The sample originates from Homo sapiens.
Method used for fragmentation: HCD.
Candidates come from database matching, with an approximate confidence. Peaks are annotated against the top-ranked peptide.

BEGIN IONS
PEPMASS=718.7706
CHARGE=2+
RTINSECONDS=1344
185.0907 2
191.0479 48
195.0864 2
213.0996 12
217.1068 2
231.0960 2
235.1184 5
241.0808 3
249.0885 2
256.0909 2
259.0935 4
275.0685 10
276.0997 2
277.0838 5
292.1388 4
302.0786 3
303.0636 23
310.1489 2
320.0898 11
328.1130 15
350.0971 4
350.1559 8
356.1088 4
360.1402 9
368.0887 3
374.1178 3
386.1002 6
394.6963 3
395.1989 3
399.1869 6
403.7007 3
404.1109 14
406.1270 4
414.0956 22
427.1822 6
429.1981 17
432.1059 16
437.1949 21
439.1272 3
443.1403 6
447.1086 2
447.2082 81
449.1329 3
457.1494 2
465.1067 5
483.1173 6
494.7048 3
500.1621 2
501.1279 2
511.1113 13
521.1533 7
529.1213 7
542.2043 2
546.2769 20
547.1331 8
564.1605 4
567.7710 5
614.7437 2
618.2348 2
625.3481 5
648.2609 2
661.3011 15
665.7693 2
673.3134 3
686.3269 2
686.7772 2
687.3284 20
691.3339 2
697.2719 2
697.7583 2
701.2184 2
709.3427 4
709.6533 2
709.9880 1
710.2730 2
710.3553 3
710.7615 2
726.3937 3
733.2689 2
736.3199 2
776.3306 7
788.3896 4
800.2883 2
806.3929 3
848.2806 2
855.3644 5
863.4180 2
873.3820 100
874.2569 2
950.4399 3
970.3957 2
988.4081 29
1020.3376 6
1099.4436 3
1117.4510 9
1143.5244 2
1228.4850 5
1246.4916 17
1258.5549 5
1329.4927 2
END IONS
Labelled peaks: [(191.05, "b1"), (195.09, "y2-H2O"), (213.10, "y2"), (231.10, "internal-EE-CO"), (235.12, "internal-PH"), (241.08, "internal-EE-H2O"), (256.09, "b2-CH4SO"), (259.09, "internal-EE"), (292.14, "internal-PHG"), (302.08, "b2-H2O"), (320.09, "b2"), (328.11, "internal-DPD"), (350.16, "y3"), (356.11, "internal-EED-H2O"), (374.12, "internal-EED"), (427.18, "internal-PDDV"), (429.20, "y4-H2O"), (437.19, "y8++"), (443.14, "internal-DPDD"), (447.21, "y4"), (449.13, "b3"), (494.70, "y9++"), (500.16, "b4-CH4SO"), (546.28, "y5"), (564.16, "b4"), (614.74, "y11-H2O++"), (661.30, "y6"), (776.33, "y7"), (855.36, "y8-H2O"), (873.38, "y8"), (970.40, "y9-H2O"), (988.41, "y9"), (1099.44, "y10-H2O"), (1117.45, "y10"), (1228.49, "y11-H2O"), (1246.49, "y11")]
Call: [Carbamyl]-M[Oxidation]EEDPDDVPHGH
Confidence: 0.99
Calculated mass: 1435.5310 Da
Precursor mass error: -3.0 ppm
Matched intensity: 62%
Bond coverage: 10 of 11
Protein match: N-alpha-acetyltransferase 10 (NAA10, P41227)
Location: 60-71
Protein's organism: Homo sapiens
Observed mass: 1435.527 Da
Stretches of unproven order: G11-H12